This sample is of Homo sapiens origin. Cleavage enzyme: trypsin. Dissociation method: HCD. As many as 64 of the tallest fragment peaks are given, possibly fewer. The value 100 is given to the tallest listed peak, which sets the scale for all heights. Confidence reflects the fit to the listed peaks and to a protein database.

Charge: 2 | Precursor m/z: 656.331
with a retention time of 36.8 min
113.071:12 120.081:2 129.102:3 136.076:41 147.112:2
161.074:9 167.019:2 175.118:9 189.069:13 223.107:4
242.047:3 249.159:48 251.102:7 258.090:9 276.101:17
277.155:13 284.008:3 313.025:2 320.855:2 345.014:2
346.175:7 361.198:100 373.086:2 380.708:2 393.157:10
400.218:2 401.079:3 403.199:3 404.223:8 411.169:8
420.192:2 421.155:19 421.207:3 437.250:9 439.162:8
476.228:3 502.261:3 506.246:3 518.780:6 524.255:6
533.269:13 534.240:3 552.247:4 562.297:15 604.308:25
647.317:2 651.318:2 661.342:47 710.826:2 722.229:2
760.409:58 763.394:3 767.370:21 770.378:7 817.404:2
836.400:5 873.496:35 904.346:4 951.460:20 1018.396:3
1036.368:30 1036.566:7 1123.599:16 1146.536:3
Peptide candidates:
* GMSYIVGKDWR 0.99
Theoretical neutral mass: 1310.6441 Da
Share of listed intensity explained: 73%
Bond coverage: 8 of 10
Protein: 5'-nucleotidase domain-containing protein 3 (NT5DC3, Q86UY8)
Fragment annotation: 136.076 immonium Y; 161.074 a2; 175.118 y1; 189.069 b2; 223.107 internal SY-CO; 249.159 internal YI-CO; 251.102 internal SY; 258.090 b3-H2O; 276.101 b3; 277.155 internal YI; 361.198 y2; 380.708 y6++; 400.218 internal VGKD; 411.169 a4; 421.155 b4-H2O; 437.250 y7++; 439.162 b4; 476.228 y3; 518.780 y8++; 524.255 a5; 534.240 b5-H2O; 552.247 b5; 562.297 y9++; 647.317 prec-H2O++; 651.318 b6; 661.342 y5; 760.409 y6; 873.496 y7; 951.460 b9; 1036.566 y8; 1123.599 y9